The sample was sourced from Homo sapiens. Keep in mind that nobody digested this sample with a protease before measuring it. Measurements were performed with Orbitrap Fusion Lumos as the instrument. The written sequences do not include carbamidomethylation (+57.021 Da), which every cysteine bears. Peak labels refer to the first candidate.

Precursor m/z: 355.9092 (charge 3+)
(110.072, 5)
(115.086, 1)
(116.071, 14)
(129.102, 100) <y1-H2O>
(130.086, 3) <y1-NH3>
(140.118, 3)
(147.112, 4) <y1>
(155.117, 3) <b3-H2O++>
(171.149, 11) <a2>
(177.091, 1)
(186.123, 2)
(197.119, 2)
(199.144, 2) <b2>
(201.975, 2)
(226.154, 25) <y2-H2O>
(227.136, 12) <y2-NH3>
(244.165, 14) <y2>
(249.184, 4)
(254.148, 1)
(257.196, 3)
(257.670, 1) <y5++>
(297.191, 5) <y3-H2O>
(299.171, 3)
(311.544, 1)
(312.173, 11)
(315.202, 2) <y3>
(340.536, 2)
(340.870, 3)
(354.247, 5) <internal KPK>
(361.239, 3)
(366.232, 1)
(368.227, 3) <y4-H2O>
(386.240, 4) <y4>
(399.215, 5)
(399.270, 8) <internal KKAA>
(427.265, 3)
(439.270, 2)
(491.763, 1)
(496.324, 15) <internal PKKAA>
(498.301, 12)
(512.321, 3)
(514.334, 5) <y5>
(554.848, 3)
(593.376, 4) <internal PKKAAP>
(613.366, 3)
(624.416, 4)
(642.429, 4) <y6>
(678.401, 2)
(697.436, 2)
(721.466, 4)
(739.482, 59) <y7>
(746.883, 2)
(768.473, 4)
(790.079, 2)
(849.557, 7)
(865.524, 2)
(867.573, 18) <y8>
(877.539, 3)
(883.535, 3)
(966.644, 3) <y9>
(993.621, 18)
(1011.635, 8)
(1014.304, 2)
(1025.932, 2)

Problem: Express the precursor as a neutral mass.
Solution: A neutral mass of 1064.706 Da follows from (m/z − 1.00728) × 3.

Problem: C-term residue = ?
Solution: It is lysine (K).

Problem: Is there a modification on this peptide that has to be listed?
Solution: None.

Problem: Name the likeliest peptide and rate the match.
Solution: VVKPKKAAPK (prob. 0.99)

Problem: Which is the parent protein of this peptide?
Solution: Histone H1.2 (H1-2, P16403), residues 202 to 211.

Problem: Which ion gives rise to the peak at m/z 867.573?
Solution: m/z 867.573 is labelled y8, which refers to the last 8 residues (KPKKAAPK), charge 1+.